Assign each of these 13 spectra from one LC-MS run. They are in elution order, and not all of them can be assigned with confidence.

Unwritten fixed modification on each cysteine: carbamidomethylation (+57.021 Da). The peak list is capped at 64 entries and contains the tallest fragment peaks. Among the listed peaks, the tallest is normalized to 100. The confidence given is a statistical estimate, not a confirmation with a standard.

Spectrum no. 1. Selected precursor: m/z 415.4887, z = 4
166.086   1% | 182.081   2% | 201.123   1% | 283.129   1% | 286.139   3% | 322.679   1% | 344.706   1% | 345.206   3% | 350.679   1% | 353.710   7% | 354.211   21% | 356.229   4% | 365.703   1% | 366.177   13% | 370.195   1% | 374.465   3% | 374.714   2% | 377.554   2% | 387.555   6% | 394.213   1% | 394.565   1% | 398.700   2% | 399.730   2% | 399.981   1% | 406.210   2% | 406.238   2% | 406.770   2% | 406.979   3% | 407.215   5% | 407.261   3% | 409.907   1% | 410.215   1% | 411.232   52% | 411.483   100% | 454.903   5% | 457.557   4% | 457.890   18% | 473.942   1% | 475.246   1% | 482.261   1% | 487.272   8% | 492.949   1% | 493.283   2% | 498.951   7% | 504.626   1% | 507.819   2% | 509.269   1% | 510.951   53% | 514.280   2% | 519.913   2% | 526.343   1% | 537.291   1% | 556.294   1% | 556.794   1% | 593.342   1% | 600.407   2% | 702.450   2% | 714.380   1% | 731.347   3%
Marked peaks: 166.086 is y(1) +F | 509.269 is y(5) | 387.555 is y(10)³⁺ | 487.272 is y(13)³⁺ +AVE | 365.703 is y(13)⁴⁺ | 510.951 is y(14)³⁺ +A | 482.261 is b(5)-NH3 | 411.232 is precursor-NH3⁴⁺ | 411.483 is precursor-NH3⁴⁺ isotope
Best candidate: KAAVERRPELSKAGF - 85%

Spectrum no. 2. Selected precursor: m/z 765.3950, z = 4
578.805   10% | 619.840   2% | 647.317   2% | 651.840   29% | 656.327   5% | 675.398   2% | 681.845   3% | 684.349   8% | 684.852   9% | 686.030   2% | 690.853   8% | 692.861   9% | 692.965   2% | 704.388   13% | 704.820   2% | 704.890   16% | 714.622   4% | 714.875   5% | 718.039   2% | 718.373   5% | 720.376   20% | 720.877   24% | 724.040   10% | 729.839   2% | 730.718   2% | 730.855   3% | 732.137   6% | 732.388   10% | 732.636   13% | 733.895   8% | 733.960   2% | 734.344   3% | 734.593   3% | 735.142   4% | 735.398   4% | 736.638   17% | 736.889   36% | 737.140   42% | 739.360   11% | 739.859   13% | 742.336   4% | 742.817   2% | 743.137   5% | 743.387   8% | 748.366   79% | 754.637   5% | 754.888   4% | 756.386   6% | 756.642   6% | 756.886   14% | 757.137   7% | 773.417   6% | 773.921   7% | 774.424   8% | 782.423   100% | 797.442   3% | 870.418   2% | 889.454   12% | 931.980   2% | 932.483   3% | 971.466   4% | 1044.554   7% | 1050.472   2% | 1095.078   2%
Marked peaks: 774.424 is y(6) | 889.454 is y(7) +D | 782.423 is y(12)²⁺ | 931.980 is y(15)²⁺ +SPD | 1044.554 is y(17)²⁺ +PK | 1095.078 is y(18)²⁺ +T | 736.638 is y(24)⁴⁺ | 870.418 is b(7) | 971.466 is b(8) +T | 690.853 is b(12)²⁺ | 748.366 is b(13)²⁺ +D | 724.040 is b(18)³⁺ | 773.417 is y(12)-H2O²⁺ | 681.845 is b(12)-H2O²⁺ | 739.360 is b(13)-H2O²⁺ | 739.859 is b(13)-NH3²⁺ | 736.889 is y(24)⁴⁺ isotope | 737.140 is y(24)⁴⁺ 2nd isotope | 773.921 is y(12)-H2O²⁺ isotope | 932.483 is y(15)²⁺ isotope
Best candidate: DNRNNKQTPKSPDFRKKDDRTQALW - 90%

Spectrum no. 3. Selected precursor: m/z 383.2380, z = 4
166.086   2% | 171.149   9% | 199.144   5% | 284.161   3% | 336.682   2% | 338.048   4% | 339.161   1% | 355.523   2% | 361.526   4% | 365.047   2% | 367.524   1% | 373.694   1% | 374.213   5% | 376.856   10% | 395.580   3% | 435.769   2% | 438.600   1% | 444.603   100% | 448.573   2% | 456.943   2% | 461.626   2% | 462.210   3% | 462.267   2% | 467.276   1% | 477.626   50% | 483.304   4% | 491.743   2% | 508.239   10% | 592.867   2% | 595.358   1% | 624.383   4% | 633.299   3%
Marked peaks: 166.086 is y(1) +F | 462.267 is y(4) +PKA | 592.867 is y(10)²⁺ | 395.580 is y(10)³⁺ | 444.603 is y(11)³⁺ +F | 477.626 is y(12)³⁺ +V | 199.144 is b(2) +VV | 171.149 is a(2) | 467.276 is internal PRNV
Best candidate: VVFPRNVKKPKAF - 90%

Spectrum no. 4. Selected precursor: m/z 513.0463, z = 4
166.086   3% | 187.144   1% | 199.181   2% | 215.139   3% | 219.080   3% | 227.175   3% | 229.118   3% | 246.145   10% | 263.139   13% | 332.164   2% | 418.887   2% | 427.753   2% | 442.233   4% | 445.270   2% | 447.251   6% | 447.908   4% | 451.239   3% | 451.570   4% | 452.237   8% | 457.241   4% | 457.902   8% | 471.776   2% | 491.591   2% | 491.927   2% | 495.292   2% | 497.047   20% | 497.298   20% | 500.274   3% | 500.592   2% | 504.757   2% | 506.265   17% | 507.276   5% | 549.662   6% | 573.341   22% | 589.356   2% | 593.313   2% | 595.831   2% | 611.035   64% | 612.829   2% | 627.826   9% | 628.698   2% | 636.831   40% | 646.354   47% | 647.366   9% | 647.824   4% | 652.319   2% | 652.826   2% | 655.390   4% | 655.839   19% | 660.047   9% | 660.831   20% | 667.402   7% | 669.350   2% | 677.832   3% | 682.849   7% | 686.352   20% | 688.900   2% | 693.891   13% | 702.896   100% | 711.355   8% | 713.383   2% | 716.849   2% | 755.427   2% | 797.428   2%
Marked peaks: 166.086 is y(1) +F | 589.356 is y(11)²⁺ | 667.402 is y(13)²⁺ +GV | 445.270 is y(13)³⁺ | 549.662 is y(16)³⁺ +GQK | 573.341 is y(17)³⁺ +A | 611.035 is y(18)³⁺ +I | 660.047 is y(19)³⁺ +M(+15.99) | 219.080 is b(2) +AM(+15.99) | 332.164 is b(3) +I | 628.698 is b(19)³⁺ | 497.047 is precursor-CH4SO⁴⁺ | 497.298 is precursor-CH4SO⁴⁺ isotope
Best candidate: AM(+15.99)IAGQKGVVTRSKKAIAGF - 90%

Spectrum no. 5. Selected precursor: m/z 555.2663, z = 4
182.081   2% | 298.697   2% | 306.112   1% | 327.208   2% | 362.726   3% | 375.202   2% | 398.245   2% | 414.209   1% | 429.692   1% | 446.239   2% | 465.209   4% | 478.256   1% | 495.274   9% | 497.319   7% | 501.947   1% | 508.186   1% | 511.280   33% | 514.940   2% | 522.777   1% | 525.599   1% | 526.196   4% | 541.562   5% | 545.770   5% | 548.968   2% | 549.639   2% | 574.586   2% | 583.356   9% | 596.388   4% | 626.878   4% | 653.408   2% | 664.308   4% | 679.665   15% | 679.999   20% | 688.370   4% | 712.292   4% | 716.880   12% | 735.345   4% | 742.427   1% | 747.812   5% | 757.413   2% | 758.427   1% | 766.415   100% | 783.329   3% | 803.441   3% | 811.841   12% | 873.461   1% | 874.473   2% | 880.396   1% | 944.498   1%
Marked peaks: 182.081 is y(1) +Y | 712.292 is y(12)²⁺ | 747.812 is y(13)²⁺ +A | 783.329 is y(14)²⁺ +A | 811.841 is y(15)²⁺ +G | 541.562 is y(15)³⁺ | 574.586 is y(16)³⁺ +V | 497.319 is b(5) | 596.388 is b(6) +V | 298.697 is b(6)²⁺ | 653.408 is b(7) +G | 362.726 is b(8)²⁺ +A | 398.245 is b(9)²⁺ +A | 679.665 is b(20)³⁺ | 679.999 is b(20)³⁺ isotope
Best candidate: RGIVAVGAADCDTHKEVAGEY - 90%

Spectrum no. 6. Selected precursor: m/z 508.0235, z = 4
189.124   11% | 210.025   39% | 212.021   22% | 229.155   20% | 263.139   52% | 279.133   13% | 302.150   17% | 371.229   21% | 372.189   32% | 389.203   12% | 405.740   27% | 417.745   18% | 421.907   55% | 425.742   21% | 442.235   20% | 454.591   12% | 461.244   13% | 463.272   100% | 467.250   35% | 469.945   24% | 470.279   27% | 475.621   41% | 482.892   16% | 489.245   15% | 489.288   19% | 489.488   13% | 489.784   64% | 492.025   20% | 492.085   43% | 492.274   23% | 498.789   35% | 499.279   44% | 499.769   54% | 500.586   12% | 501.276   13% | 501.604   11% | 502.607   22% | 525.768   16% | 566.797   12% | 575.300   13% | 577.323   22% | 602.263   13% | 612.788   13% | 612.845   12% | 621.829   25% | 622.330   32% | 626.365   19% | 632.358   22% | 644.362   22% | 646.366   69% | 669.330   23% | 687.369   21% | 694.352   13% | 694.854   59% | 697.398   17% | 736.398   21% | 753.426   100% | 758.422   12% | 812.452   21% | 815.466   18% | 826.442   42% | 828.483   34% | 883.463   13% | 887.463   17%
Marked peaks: 302.150 is y(2) +PW | 566.797 is b(9)²⁺ | 736.398 is b(12)²⁺ +PKN | 492.025 is precursor-CH4SO⁴⁺ | 492.274 is precursor-CH4SO⁴⁺ isotope
Best candidate: M(+15.99)KKCIDNLLPKNKQPW - 60%

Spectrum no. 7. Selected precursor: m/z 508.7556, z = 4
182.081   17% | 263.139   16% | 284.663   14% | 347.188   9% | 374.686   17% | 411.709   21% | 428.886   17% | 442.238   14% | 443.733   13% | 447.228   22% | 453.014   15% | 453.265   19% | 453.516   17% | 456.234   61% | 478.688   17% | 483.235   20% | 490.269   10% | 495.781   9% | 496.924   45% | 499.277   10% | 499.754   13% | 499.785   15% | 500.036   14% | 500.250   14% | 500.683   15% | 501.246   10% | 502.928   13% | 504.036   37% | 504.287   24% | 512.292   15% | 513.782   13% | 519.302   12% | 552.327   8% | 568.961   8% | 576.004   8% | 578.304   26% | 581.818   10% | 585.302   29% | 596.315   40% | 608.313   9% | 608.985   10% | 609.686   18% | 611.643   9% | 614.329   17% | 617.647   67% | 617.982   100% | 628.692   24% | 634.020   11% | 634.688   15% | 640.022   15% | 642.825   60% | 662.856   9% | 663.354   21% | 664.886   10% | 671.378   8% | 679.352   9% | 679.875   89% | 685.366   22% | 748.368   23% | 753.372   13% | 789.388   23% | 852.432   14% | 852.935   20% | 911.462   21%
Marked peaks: 182.081 is y(1) +Y | 585.302 is y(4) +QKF | 748.368 is y(5) +Y | 374.686 is y(5)²⁺ | 513.782 is b(9)²⁺ | 578.304 is b(10)²⁺ +E | 642.825 is b(11)²⁺ +E | 428.886 is b(11)³⁺ | 483.235 is b(12)³⁺ +Y | 852.432 is b(14)²⁺ +QK | 617.647 is b(15)³⁺ +F | 617.982 is b(15)³⁺ isotope | 852.935 is b(14)²⁺ isotope
Best candidate: LRKPSDVTEEEYQKFY - 90%

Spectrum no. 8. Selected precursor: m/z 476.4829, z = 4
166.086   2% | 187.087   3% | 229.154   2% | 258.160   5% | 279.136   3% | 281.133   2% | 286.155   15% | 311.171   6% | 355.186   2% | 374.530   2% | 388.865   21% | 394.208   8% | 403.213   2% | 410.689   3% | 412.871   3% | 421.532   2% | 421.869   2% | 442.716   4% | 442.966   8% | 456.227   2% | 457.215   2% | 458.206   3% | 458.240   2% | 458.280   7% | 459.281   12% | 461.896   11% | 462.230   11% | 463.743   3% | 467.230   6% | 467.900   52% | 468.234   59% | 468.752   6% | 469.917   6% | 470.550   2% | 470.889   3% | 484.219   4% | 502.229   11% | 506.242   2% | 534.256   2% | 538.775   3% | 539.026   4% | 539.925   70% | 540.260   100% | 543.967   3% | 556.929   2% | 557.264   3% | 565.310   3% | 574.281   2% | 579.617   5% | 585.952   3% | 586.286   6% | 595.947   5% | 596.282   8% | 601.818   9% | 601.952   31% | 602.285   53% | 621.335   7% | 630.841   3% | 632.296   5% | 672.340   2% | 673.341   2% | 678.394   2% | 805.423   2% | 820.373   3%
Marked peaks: 166.086 is y(1) +F | 565.310 is y(5) | 678.394 is y(6) +L | 467.900 is y(12)³⁺ | 506.242 is y(13)³⁺ +D | 539.925 is y(14)³⁺ +T | 601.952 is y(15)³⁺ +W | 286.155 is b(2) +VW | 502.229 is b(4) +TD | 463.743 is y(8)-H2O²⁺ | 484.219 is b(4)-H2O | 258.160 is a(2) | 468.234 is y(12)³⁺ isotope | 540.260 is y(14)³⁺ isotope | 602.285 is y(15)³⁺ isotope
Best candidate: VWTDGRDEEHLSRGVF - 90%

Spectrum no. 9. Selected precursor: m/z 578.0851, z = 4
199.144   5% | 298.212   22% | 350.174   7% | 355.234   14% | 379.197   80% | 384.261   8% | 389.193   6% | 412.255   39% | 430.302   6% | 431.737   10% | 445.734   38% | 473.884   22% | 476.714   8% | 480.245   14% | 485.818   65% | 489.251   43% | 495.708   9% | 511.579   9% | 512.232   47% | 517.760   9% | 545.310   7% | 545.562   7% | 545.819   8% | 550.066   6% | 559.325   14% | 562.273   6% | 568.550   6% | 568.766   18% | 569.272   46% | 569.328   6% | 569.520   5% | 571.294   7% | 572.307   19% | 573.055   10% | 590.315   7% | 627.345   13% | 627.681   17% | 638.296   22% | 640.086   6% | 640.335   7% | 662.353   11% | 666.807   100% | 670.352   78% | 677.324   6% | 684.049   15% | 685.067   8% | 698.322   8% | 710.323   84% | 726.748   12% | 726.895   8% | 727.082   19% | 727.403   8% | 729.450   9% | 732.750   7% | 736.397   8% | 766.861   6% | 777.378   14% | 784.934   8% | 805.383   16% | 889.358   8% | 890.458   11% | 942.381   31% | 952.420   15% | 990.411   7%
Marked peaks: 430.302 is y(4) | 729.450 is y(7) +ALD | 485.818 is y(9)²⁺ +LK | 670.352 is b(11)²⁺ | 726.895 is b(12)²⁺ +L | 627.345 is b(16)³⁺ | 684.049 is b(18)³⁺ +VA | 726.748 is b(19)³⁺ +K | 627.681 is b(16)³⁺ isotope | 727.082 is b(19)³⁺ isotope
Best candidate: (+42.01)-SKSKPQLREQDLKALDVAKL - 85%

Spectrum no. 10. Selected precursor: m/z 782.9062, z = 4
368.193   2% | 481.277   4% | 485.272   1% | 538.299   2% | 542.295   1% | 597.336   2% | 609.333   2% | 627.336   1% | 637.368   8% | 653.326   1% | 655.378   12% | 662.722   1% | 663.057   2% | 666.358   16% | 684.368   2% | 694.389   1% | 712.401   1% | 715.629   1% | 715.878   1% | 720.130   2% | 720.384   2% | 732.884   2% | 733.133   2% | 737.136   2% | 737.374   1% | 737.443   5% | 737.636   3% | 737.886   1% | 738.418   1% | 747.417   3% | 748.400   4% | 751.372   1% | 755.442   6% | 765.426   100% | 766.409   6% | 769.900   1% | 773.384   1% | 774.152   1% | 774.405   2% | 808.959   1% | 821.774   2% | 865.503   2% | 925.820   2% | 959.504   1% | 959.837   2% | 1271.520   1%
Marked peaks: 1271.520 is y(13) | 808.959 is b(17)²⁺ | 865.503 is b(18)²⁺ +I | 662.722 is b(21)³⁺ +KAG | 821.774 is b(26)³⁺ | 925.820 is b(29)³⁺ +PSQ | 959.504 is b(30)³⁺ +T | 663.057 is b(21)³⁺ isotope | 959.837 is b(30)³⁺ isotope
Best candidate: KVGAPARVGAVAPEDVVIKAGGTGM(+15.99)DPSQTSF - 60%

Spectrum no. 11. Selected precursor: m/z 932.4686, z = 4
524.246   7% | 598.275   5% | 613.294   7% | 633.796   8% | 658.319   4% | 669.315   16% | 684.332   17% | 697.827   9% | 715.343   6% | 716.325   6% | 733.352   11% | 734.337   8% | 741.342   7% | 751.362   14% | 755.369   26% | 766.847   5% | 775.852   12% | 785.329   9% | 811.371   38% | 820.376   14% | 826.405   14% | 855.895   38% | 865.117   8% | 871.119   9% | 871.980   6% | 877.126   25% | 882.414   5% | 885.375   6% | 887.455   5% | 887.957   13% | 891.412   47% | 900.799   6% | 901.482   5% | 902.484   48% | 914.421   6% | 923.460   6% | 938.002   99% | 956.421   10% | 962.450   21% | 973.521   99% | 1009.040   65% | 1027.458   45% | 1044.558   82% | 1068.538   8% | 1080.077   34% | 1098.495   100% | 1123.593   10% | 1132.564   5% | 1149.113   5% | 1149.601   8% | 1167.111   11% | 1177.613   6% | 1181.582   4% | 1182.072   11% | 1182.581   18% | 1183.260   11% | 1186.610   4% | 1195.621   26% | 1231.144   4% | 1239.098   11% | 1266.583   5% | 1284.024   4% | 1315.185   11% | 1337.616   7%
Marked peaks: 902.484 is y(18)²⁺ | 938.002 is y(19)²⁺ +A | 973.521 is y(20)²⁺ +A | 1009.040 is y(21)²⁺ +A | 1044.558 is y(22)²⁺ +A | 1080.077 is y(23)²⁺ +A | 1123.593 is y(24)²⁺ +S | 1167.111 is y(25)²⁺ +S | 1195.621 is y(26)²⁺ +G | 1231.144 is y(27)²⁺ +A | 1315.185 is y(29)²⁺ +PA | 877.126 is y(29)³⁺ | 900.799 is y(30)³⁺ +A | 1181.582 is y(38)³⁺ | 956.421 is b(9) | 1027.458 is b(10) +A | 1098.495 is b(11) +A | 1266.583 is b(13) +PA | 1337.616 is b(14) +A | 1186.610 is y(26)-H2O²⁺
Best candidate: LAEPTEDEAAAPAAGSSAAAAAPTATVGSKRPAVLADGTY - 90%

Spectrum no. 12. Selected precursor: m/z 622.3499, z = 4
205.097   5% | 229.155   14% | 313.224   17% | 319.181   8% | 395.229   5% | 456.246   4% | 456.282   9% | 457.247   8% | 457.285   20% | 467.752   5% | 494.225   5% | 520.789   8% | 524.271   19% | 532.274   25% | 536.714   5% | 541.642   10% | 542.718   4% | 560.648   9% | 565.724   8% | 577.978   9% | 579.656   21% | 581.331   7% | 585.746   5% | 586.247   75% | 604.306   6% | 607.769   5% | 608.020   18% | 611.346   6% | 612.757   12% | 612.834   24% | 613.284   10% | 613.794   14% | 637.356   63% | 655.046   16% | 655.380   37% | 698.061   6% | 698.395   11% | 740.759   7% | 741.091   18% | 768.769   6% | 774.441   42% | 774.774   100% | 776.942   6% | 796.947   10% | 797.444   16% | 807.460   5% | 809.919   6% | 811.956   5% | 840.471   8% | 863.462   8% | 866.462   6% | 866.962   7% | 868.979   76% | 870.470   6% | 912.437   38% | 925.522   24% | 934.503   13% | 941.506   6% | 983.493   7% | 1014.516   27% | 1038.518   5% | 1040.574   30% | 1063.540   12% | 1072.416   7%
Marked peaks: 395.229 is y(3) +KTF | 524.271 is y(4) +E | 637.356 is y(5) +I | 319.181 is y(5)²⁺ | 807.460 is y(7) +GI | 811.956 is b(15)²⁺ | 541.642 is b(15)³⁺ | 840.471 is b(16)²⁺ +G | 560.648 is b(16)³⁺ | 868.979 is b(17)²⁺ +G | 579.656 is b(17)³⁺ | 925.522 is b(18)²⁺ +I | 655.046 is b(19)³⁺ +I | 698.061 is b(20)³⁺ +E | 740.759 is b(21)³⁺ +K | 774.441 is b(22)³⁺ +T | 698.395 is b(20)³⁺ isotope | 774.774 is b(22)³⁺ isotope
Best candidate: TLNINRNARASLINAGGIIEKTF - 90%

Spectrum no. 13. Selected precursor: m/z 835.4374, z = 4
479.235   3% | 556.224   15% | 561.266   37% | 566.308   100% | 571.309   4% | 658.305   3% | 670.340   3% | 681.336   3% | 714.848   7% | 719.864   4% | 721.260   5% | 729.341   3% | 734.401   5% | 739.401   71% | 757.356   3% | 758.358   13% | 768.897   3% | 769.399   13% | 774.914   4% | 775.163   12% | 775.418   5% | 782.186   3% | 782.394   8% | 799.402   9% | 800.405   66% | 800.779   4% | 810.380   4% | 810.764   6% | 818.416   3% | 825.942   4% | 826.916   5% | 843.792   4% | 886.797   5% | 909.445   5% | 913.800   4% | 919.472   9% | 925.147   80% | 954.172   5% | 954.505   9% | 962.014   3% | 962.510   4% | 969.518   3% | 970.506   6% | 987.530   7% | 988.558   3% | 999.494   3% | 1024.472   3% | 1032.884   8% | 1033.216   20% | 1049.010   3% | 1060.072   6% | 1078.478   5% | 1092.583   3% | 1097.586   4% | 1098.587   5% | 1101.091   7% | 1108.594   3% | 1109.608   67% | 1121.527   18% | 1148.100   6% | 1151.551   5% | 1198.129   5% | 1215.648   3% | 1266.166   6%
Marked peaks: 566.308 is y(4) | 681.336 is y(5) +D | 810.380 is y(6) +E | 909.445 is y(7) +V | 1024.472 is y(8) +D | 1121.527 is y(9) +P | 561.266 is y(9)²⁺ | 782.394 is y(13)²⁺ | 954.172 is y(24)³⁺ | 1032.884 is y(26)³⁺ +HV | 774.914 is y(26)⁴⁺ | 479.235 is b(4) | 962.014 is b(16)²⁺ | 1060.072 is b(18)²⁺ +PV | 1109.608 is b(19)²⁺ +V | 1215.648 is b(21)²⁺ +PD | 810.764 is b(21)³⁺ | 843.792 is b(22)³⁺ +V | 886.797 is b(23)³⁺ +E | 925.147 is b(24)³⁺ +D | 1101.091 is b(19)-NH3²⁺ | 556.224 is internal PDVED | 775.163 is y(26)⁴⁺ isotope | 775.418 is y(26)⁴⁺ 2nd isotope | 954.505 is y(24)³⁺ isotope | 962.510 is b(16)²⁺ isotope | 1033.216 is y(26)³⁺ isotope
Best candidate: NQHVIIETNRATERLFPVVPDVEDPRFF - 90%

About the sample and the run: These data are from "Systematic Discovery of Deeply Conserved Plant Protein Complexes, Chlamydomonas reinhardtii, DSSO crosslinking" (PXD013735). Source species: Chlamydomonas reinhardtii. The sample: run type: fraction series; strain: UTEX 90; material: whole-cell native extract; treatment: DSSO crosslinking (0.5 mM, 1 hour); extract: size exclusion chromatography fraction of native extract; fraction: SEC fraction 14. Protease: chymotrypsin. The measurements used Orbitrap Fusion Lumos as the mass spectrometer and CID for fragmentation.